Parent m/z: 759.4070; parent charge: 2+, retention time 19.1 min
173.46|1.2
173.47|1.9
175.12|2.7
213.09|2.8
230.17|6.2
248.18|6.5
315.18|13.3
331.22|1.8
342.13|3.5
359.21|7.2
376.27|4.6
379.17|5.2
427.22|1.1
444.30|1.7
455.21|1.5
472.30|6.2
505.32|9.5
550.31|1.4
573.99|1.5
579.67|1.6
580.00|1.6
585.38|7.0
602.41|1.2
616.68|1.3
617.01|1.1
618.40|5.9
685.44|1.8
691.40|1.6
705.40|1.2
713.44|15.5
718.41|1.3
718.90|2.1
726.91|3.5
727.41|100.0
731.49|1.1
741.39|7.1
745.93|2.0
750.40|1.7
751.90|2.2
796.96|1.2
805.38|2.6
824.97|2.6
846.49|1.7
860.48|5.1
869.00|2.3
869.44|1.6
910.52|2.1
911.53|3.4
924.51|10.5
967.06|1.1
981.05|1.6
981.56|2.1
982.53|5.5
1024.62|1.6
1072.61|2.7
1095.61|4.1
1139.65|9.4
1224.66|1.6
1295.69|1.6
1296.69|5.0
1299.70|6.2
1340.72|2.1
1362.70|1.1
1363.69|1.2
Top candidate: (tmt)-EILQPTIDGM(ox)R 0.90
Mods: a TMT 6/10/11-plex tag on the N-terminus and oxidation on M10
Precursor mass error: -8.4 ppm
Share of listed intensity explained: 63%
Bond coverage: 7 of 10
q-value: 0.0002
Protein: Putative bifunctional purine biosynthetic protein (CTHT_0070180, G0SHI9)
Protein positions: 253-263
Species: Chaetomium thermophilum
Neutral mass: 1516.799 Da
Order not fixed by the main ion series: P5-I7, G9-M10
Annotation:
173.46|1.2 n/a
173.47|1.9 n/a
175.12|2.7 y1
213.09|2.8 n/a
230.17|6.2 cleaved tag
248.18|6.5 n/a
315.18|13.3 y3-CH4SO
331.22|1.8 a1
342.13|3.5 n/a
359.21|7.2 b1
376.27|4.6 n/a
379.17|5.2 y3
427.22|1.1 int. PTID
444.30|1.7 a2
455.21|1.5 n/a
472.30|6.2 b2
505.32|9.5 n/a
550.31|1.4 n/a
573.99|1.5 n/a
579.67|1.6 n/a
580.00|1.6 n/a
585.38|7.0 b3
602.41|1.2 n/a
616.68|1.3 n/a
617.01|1.1 n/a
618.40|5.9 n/a
685.44|1.8 a4
691.40|1.6 n/a
705.40|1.2 n/a
713.44|15.5 b4
718.41|1.3 n/a
718.90|2.1 n/a
726.91|3.5 n/a
727.41|100.0 parent-CH4SO^2
731.49|1.1 n/a
741.39|7.1 y7-CH4SO
745.93|2.0 n/a
750.40|1.7 parent-H2O^2
751.90|2.2 n/a
796.96|1.2 n/a
805.38|2.6 y7
824.97|2.6 n/a
846.49|1.7 n/a
860.48|5.1 n/a
869.00|2.3 n/a
869.44|1.6 y8-CH4SO
910.52|2.1 n/a
911.53|3.4 n/a
924.51|10.5 n/a
967.06|1.1 n/a
981.05|1.6 n/a
981.56|2.1 n/a
982.53|5.5 y9-CH4SO
1024.62|1.6 b7
1072.61|2.7 n/a
1095.61|4.1 y10-CH4SO
1139.65|9.4 b8
1224.66|1.6 n/a
1295.69|1.6 n/a
1296.69|5.0 n/a
1299.70|6.2 n/a
1340.72|2.1 n/a
1362.70|1.1 n/a
1363.69|1.2 n/a

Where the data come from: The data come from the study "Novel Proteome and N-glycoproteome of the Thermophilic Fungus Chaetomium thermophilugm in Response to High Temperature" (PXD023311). The sample was prepared from Thermochaetoides thermophila. Sample conditions: strain: CGMCC 3.17990; material: mycelium; medium: CCM medium; time: 3 days growth; temperature: 30, 50 and 55 °C mixed in one TMT set; fraction: 14. Enzyme used for proteolysis: trypsin. Mass spectrometer: Q Exactive Plus. Fragmentation method: HCD.